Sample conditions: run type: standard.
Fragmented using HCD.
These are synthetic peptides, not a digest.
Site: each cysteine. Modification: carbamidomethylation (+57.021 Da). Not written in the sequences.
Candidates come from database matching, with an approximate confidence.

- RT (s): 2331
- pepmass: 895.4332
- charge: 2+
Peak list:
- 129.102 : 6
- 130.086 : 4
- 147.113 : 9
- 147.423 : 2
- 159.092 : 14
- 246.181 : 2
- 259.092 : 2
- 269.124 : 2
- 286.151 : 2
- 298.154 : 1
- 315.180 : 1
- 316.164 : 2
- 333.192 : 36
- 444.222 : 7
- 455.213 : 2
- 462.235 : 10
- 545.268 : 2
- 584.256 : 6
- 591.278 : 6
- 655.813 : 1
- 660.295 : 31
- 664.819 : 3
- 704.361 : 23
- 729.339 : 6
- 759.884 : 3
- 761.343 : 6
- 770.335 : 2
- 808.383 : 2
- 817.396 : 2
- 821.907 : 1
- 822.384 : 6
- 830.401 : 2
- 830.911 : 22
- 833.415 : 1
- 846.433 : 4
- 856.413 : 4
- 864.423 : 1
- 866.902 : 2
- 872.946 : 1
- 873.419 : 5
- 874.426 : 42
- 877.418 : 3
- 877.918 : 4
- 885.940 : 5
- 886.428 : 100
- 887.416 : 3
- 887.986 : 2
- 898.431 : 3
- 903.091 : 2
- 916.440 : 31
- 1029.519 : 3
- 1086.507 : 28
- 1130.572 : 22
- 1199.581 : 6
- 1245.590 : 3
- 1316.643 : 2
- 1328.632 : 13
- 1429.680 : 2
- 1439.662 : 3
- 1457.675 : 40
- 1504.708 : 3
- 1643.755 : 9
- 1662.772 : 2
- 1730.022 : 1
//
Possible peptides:
  ERSTADTLPDLEEWK (confidence 99%)
Modified residues: none; Precursor error: -0.6 ppm; Share of listed intensity explained: 92%; Bond coverage: 12 of 14; Stretches of unproven order: S3-T4, P9-D10
Annotation:
147.11 → y1
333.19 → y2
462.24 → y3
591.28 → y4
704.36 → y5
916.44 → y7
1029.52 → y8
1130.57 → y9
1245.59 → y10
1316.64 → y11
1504.71 → y13
830.91 → y14^2+
286.15 → b2
545.27 → b5
660.30 → b6
761.34 → b7
874.43 → b8
1086.51 → b10
1199.58 → b11
1328.63 → b12
664.82 → b12^2+
1457.68 → b13
729.34 → b13^2+
1643.76 → b14
822.38 → b14^2+
129.10 → y1-18
130.09 → y1-17
315.18 → y2-18
316.16 → y2-17
444.22 → y3-18
898.43 → y7-18
821.91 → y14-18^2+
269.12 → b2-17
856.41 → b8-18
655.81 → b12-18^2+
1439.66 → b13-18
846.43 → a8
1429.68 → a13
886.43 → p-18^2+
259.09 → internal EE
455.21 → internal PDLE
584.26 → internal PDLEE
770.34 → internal PDLEEW
159.09 → imm(W)